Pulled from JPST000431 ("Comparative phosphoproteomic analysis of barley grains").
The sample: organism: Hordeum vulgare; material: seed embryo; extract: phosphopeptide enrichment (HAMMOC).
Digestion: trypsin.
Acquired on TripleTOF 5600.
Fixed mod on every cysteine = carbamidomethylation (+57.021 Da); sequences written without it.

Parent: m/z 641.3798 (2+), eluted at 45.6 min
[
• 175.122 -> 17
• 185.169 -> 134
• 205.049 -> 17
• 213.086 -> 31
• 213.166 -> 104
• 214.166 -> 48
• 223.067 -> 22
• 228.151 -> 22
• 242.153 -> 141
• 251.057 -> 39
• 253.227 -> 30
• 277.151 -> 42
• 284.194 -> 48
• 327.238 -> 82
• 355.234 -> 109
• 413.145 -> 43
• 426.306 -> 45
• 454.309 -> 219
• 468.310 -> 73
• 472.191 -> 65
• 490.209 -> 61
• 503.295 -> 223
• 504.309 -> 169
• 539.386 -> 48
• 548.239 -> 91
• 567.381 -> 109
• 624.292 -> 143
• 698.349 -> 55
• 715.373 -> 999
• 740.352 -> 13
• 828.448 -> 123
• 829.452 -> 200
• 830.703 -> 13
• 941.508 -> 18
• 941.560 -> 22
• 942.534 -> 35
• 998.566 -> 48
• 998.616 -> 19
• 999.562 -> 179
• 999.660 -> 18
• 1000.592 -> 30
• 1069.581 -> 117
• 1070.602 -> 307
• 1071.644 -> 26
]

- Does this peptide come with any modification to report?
  Modifications to report: none.

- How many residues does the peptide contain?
  Number of residues: 13.

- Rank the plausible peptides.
  LVAGLIPDAGTVR
Probability: 0.99
Runners-up: n/a

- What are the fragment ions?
  y_1 175.122, y_5 503.295, y_7 715.373, y_8 828.448, y_9 941.560, y_10 998.566, y_11 1069.581, b_3 284.194, b_5 454.309, b_6 567.381, y_7-NH3 698.349, a_5 426.306, int(PD) 213.086, int(AGLI) 355.234

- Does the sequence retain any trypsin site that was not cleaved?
  Zero missed sites.

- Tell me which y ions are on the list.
  y1, y5, y7, y8, y9, y10 and y11.